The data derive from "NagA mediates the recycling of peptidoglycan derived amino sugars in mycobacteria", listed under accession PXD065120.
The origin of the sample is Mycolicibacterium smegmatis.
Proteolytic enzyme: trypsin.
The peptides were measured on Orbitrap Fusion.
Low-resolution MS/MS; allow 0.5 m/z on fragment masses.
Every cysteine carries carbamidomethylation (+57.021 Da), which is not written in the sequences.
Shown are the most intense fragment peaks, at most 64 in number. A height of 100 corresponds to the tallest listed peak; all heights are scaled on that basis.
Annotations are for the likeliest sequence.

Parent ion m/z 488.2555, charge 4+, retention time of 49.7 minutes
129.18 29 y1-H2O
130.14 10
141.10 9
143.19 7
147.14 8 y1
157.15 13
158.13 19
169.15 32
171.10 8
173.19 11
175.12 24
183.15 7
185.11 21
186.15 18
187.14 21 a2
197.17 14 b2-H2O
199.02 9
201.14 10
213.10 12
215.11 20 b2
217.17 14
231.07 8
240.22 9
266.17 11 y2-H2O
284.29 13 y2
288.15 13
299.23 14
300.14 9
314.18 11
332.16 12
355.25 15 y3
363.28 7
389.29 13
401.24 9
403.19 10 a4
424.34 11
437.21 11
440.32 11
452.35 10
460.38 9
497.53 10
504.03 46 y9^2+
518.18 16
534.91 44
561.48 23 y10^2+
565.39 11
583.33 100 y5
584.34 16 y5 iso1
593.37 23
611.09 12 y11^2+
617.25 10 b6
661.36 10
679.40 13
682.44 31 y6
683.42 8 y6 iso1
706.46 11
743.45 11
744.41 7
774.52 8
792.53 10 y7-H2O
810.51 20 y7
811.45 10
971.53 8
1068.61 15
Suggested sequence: VDDTDAIVDPVKVPMAHK, probability 99%
Chemical formula: C85H140N22O28S; Calculated monoisotopic mass: 1948.9928 Da; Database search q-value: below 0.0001; Protein's organism: Mycolicibacterium smegmatis; Precursor neutral mass: 1948.993 Da